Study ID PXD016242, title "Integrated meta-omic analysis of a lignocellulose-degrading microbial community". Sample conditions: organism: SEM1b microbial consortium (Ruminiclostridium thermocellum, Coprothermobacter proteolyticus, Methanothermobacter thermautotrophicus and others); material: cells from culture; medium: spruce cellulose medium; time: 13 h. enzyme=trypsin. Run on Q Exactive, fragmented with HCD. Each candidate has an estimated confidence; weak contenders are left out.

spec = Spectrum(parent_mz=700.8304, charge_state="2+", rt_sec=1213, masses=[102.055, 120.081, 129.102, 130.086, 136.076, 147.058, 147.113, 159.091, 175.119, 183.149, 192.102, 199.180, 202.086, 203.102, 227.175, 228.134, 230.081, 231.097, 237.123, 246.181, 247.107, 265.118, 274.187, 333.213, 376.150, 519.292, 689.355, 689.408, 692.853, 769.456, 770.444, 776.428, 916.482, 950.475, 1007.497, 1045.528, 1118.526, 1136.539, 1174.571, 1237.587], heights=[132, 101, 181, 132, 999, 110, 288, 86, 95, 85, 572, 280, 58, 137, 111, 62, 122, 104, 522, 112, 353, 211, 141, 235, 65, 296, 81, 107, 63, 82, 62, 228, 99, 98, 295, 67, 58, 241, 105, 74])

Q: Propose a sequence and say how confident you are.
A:
- YTEGC[+71.0371]SGIWSVK 90%

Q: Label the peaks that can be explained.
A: [(147.113, "y(1)"), (246.181, "y(2)"), (333.213, "y(3)"), (519.292, "y(4)"), (776.428, "y(7)"), (950.475, "y(8)"), (1007.497, "y(9)"), (1136.539, "y(10)"), (1237.587, "y(11)"), (265.118, "b(2)"), (129.102, "y(1)-H2O"), (130.086, "y(1)-NH3"), (1118.526, "y(10)-H2O"), (247.107, "b(2)-H2O"), (376.150, "b(3)-H2O"), (237.123, "a(2)"), (203.102, "int(TE-CO)"), (231.097, "int(TE)"), (102.055, "immonium E"), (136.076, "immonium Y"), (159.091, "immonium W")]

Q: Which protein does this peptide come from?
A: Glutamate dehydrogenase (Cthe_0374, A3DCD3, Acetivibrio thermocellus), residues 300 to 311.

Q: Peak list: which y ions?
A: y1, y2, y3, y4, y7, y8, y9, y10 and y11.

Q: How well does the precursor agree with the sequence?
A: Theory gives m/z 700.8294; the error is then +1.5 ppm.

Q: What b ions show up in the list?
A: b2.